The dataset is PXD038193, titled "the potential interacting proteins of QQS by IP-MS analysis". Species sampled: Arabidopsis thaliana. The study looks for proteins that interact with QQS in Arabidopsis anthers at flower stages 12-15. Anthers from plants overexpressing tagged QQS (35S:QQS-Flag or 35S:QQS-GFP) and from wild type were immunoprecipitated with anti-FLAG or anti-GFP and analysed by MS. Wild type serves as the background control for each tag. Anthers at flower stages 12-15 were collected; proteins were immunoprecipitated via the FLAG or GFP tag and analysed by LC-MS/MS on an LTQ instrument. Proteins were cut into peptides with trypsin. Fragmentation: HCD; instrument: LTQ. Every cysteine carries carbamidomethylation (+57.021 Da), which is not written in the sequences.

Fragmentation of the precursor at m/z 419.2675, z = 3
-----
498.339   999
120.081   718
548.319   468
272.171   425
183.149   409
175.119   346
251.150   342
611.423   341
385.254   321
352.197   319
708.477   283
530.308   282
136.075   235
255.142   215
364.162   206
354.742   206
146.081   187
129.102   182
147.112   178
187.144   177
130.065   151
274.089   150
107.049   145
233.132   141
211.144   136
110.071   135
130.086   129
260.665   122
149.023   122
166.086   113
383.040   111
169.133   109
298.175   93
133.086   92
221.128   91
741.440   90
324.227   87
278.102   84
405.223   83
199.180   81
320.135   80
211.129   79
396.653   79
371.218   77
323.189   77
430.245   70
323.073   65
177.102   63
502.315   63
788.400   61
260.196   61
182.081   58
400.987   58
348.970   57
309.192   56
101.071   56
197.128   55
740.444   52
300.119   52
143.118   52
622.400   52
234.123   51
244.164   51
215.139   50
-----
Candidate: LHTPVPLLIPR - secure
Mods: none
Molecular formula: C60H102N16O13
Theoretical neutral mass: 1254.7812 Da
Share of listed intensity explained: 54%
Bonds covered: 8 of 10
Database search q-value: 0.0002
Observed mass: 1254.781 Da
Residues whose order the peaks leave open: L1-H2, P4-V5
Fragment ions: {"110.071": "imm H", "169.133": "int(PV-28)", "175.119": "y1", "183.149": "int(PL-28)", "197.128": "int(PV)", "211.144": "int(PL)", "251.150": "b2", "255.142": "y2-17", "272.171": "y2", "298.175": "int(TPV)", "323.189": "b6(2+)", "324.227": "int(PLL)", "352.197": "b3", "354.742": "y6(2+)", "385.254": "y3", "498.339": "y4", "530.308": "b5-18", "548.319": "b5", "611.423": "y5", "708.477": "y6", "740.444": "b7-18"}